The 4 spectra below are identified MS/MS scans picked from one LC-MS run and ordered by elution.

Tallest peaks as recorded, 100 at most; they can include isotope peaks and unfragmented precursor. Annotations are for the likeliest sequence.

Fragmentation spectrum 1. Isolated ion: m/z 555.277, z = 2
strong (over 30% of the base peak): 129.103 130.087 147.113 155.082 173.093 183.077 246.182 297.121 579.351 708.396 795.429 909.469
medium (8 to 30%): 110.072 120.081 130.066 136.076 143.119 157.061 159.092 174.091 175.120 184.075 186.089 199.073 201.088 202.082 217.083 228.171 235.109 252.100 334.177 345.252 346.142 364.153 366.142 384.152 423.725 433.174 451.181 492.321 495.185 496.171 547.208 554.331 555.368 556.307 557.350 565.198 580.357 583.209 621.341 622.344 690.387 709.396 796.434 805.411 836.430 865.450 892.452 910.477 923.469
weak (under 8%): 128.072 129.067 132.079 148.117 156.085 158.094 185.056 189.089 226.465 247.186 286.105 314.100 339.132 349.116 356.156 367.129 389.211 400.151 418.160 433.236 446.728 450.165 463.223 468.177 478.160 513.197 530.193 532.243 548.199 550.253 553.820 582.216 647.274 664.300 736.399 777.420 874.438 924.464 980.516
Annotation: 147.113: y1 +K | 246.182: y2 +V | 345.252: y3 +V | 492.321: y4 +F | 579.351: y5 +S | 708.396: y6 +E | 795.429: y7 +S | 909.469: y8 +N | 980.516: y9 +A | 201.088: b2 +EA | 129.103: y1-H2O | 130.087: y1-NH3 | 228.171: y2-H2O | 690.387: y6-H2O | 777.420: y7-H2O | 389.211: y7-H2O^2+ | 892.452: y8-NH3 | 446.728: y8-NH3^2+ | 183.077: b2-H2O | 297.121: b3-H2O | 384.152: b4-H2O | 513.197: b5-H2O | 173.093: a2 | 158.094: internal AN-CO | 186.089: internal AN | 189.089: internal SE-CO | 199.073: internal SE-H2O | 202.082: internal NS | 217.083: internal SE | 235.109: internal SF | 334.177: internal SFV | 346.142: internal ESF-H2O | 364.153: internal ESF | 418.160: internal NSES | 451.181: internal SESF | 463.223: internal ESFV | 120.081: imm. F | 148.117: y1 iso1 | 247.186: y2 iso1 | 580.357: y5 iso1 | 709.396: y6 iso1 | 796.434: y7 iso1 | 910.477: y8 iso1
Likeliest peptide: EANSESFVVK 99%
PTMs: none
Backbone bonds with an ion: 9 of 9

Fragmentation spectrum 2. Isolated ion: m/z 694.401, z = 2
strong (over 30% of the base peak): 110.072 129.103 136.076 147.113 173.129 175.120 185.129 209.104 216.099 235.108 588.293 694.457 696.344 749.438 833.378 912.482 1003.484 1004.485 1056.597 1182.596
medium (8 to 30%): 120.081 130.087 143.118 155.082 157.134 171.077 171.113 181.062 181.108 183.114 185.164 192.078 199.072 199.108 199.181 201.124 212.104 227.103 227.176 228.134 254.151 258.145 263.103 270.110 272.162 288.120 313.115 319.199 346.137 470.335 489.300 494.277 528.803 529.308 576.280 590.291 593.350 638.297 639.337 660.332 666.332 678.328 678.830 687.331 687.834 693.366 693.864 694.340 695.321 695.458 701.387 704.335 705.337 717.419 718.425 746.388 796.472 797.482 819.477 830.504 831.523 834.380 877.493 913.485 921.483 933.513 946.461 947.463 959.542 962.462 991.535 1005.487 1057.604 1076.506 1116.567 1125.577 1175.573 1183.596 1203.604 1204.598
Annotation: 147.113: y1 +K | 470.335: y4 +PII | 819.477: y7 +PDH | 933.513: y8 +N | 227.176: b2 +IL | 129.103: y1-H2O | 130.087: y1-NH3 | 199.181: a2 | 110.072: imm. H
Likeliest peptide: ILEVNPDHPIIK 90%
PTMs: none
Backbone bonds with an ion: 5 of 11
Likely co-fragmented peptide: LASIGLENTEANR (2+, m/z 694.36): 175.120: y1 | 185.129: b2 | 272.162: b3 | 590.291: y5 | 704.335: y6 | 833.378: y7 | 946.461: y8 | 1003.484: y9 | 1116.567: y10 | 1203.604: y11

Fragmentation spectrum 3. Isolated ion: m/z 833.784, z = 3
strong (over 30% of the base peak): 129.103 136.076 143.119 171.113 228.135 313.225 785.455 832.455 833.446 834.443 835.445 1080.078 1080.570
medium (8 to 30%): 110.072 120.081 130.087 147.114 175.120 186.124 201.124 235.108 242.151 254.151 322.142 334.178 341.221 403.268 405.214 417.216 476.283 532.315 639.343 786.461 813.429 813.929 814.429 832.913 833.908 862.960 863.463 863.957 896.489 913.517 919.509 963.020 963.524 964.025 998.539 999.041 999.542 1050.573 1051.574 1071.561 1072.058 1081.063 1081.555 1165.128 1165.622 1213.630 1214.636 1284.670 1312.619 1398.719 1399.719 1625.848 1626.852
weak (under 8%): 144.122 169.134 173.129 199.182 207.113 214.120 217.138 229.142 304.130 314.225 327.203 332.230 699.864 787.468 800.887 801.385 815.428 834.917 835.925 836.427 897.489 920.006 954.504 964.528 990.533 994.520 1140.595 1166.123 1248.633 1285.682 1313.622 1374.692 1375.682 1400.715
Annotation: 147.114: y1 +K | 332.230: y3 +GK | 403.268: y4 +A | 532.315: y5 +E | 785.455: y8 +PGV | 913.517: y9 +Q | 1050.573: y10 +H | 1213.630: y11 +Y | 1284.670: y12 +A | 1398.719: y13 +N | 699.864: y13^2+ | 1625.848: y15 +NI | 813.429: y15^2+ | 862.960: y16^2+ +V | 919.509: y17^2+ +L | 963.020: y18^2+ +S | 998.539: y19^2+ +A | 1080.078: y20^2+ +Y | 1165.128: y22^2+ +GI | 171.113: b2 +AV | 228.135: b3 +G | 341.221: b4 +I | 129.103: y1-H2O | 130.087: y1-NH3 | 896.489: y9-NH3 | 954.504: y18-NH3^2+ | 1071.561: y20-NH3^2+ | 143.119: a2 | 313.225: a4 | 173.129: internal SL-CO | 186.124: internal GK | 201.124: internal SL | 207.113: internal YA-CO | 214.120: internal VN | 235.108: internal YA | 254.151: internal PGV | 304.130: internal YAS-H2O | 322.142: internal YAS | 327.203: internal LVN | 334.178: internal GIY | 405.214: internal GIYA | 110.072: imm. H | 136.076: imm. Y | 144.122: a2 iso1 | 314.225: a4 iso1 | 786.461: y8 iso1 | 787.468: y8 iso2 | 813.929: y15^2+ iso1 | 814.429: y15^2+ iso2 | 863.463: y16^2+ iso1 | 897.489: y9-NH3 iso1 | 920.006: y17^2+ iso1 | 963.524: y18^2+ iso1 | 964.025: y18^2+ iso2 | 964.528: y18^2+ iso3 | 999.041: y19^2+ iso1 | 999.542: y19^2+ iso2 | 1051.574: y10 iso1 | 1072.058: y20-NH3^2+ iso1 | 1165.622: y22^2+ iso1 | 1166.123: y22^2+ iso2 | 1214.636: y11 iso1 | 1285.682: y12 iso1 | 1399.719: y13 iso1 | 1400.715: y13 iso2 | 1626.852: y15 iso1
Likeliest peptide: AVGIYASLVNINAYHQPGVEAGKK 99%
PTMs: none
Backbone bonds with an ion: 18 of 23

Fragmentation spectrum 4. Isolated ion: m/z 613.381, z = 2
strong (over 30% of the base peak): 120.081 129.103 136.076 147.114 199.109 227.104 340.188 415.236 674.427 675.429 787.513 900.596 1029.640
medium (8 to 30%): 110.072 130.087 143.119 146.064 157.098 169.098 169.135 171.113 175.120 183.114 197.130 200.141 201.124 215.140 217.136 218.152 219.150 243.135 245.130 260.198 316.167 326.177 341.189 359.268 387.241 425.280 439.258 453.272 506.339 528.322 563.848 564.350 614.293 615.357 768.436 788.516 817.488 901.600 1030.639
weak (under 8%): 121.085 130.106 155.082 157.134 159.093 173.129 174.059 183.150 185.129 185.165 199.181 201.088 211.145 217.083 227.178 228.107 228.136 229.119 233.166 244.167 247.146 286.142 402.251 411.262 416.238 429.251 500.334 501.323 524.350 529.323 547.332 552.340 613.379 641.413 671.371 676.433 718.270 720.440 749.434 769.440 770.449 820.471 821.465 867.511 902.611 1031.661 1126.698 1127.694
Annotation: 147.114: y1 +K | 260.198: y2 +L | 359.268: y3 +V | 506.339: y4 +F | 674.427: y6 +PA | 787.513: y7 +L | 900.596: y8 +L | 1029.640: y9 +E | 1126.698: y10 +P | 563.848: y10^2+ | 197.130: b2 +VP | 326.177: b3 +E | 439.258: b4 +L | 552.340: b5 +L | 720.440: b7 +PA | 129.103: y1-H2O | 130.087: y1-NH3 | 169.135: a2 | 411.262: a4 | 524.350: a5 | 316.167: internal PAF | 340.188: internal PEL | 415.236: internal PAFV | 429.251: internal LPAF | 453.272: internal PELL | 528.322: internal PAFVL | 120.081: imm. F | 121.085: imm. F iso1 | 130.106: y1-H2O iso1 | 341.189: internal PEL iso1 | 416.238: internal PAFV iso1 | 529.323: internal PAFVL iso1 | 564.350: y10^2+ iso1 | 675.429: y6 iso1 | 676.433: y6 iso2 | 788.516: y7 iso1 | 901.600: y8 iso1 | 902.611: y8 iso2 | 1030.639: y9 iso1 | 1127.694: y10 iso1
Likeliest peptide: VPELLPAFVLK 99%
PTMs: none
Backbone bonds with an ion: 9 of 10

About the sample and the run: Proteolysis was carried out with trypsin. Ions fragmented via HCD.